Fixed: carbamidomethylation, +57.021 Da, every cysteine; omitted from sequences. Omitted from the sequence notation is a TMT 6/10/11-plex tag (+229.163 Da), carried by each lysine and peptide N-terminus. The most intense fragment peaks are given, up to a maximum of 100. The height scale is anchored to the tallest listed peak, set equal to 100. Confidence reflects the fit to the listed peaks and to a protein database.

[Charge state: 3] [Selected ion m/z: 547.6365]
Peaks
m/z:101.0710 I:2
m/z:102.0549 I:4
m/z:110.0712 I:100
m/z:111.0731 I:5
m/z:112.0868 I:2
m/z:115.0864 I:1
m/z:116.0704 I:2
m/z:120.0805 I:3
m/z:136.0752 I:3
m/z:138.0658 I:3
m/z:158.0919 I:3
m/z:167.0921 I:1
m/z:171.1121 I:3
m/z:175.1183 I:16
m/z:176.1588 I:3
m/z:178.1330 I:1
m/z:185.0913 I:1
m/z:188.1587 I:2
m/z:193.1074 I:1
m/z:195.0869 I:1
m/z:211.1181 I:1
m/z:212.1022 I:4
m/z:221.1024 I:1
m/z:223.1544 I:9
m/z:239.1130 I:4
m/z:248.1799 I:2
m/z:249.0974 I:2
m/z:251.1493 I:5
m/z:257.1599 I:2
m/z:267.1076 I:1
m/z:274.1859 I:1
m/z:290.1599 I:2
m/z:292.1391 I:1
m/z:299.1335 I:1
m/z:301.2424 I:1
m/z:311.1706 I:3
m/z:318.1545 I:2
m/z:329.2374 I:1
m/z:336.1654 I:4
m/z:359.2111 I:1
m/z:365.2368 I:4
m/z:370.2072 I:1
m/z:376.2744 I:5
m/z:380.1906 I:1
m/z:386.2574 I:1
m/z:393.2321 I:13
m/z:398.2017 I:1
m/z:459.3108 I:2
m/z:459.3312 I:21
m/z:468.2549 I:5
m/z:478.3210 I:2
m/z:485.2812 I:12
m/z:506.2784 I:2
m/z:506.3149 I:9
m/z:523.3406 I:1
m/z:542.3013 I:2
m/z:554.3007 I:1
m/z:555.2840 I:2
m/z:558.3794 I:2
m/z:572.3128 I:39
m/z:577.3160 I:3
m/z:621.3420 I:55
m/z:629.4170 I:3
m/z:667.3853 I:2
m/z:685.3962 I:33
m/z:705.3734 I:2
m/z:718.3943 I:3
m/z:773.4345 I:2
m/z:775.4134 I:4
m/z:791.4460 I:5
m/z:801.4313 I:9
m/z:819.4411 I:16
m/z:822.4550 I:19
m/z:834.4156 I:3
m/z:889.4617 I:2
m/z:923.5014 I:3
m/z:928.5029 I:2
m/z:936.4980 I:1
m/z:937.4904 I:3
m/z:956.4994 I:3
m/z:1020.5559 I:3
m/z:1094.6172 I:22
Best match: YIDPTHISPNVR
Est. probability: 99%
Formula: C71[13C]4H118N19[15N]O21 | Mass error: -0.5 ppm | From protein: Propionyl-CoA carboxylase alpha chain, mitochondrial (NEMVEDRAFT_v1g171935, A7SLP5) | Precursor neutral mass: 1639.888 Da | Residues the ladder does not order: P9-N10
Interpreted peaks:
  175.12 y1
  274.19 y2
  485.28 y4
  572.31 y5
  685.40 y6
  822.46 y7
  923.50 y8
  1020.56 y9
  393.23 b1
  506.31 b2
  621.34 b3
  718.39 b4
  819.44 b5
  956.50 b6
  158.09 y1-NH3
  257.16 y2-NH3
  468.25 y4-NH3
  554.30 y5-H2O
  555.28 y5-NH3
  667.39 y6-H2O
  801.43 b5-H2O
  365.24 a1
  478.32 a2
  791.45 a5
  928.50 a6
  185.09 SP internal
  211.12 TH-CO internal
  212.10 PN internal
  221.10 TH-H2O internal
  223.15 HI-CO internal
  239.11 TH internal
  251.15 HI internal
  299.13 SPN internal
  311.17 PNV internal
  318.15 PTH-H2O internal
  336.17 PTH internal
  398.20 SPNV internal
  110.07 Imm-H
  112.09 Imm-R-NH3
  136.08 Imm-Y
  111.07 Imm-H iso1

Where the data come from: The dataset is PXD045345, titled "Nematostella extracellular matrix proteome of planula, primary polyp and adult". The sample derives from Nematostella vectensis. The sample: material: decellularized mesoglea (extracellular matrix). The protease here was trypsin. The instrument used was Q Exactive.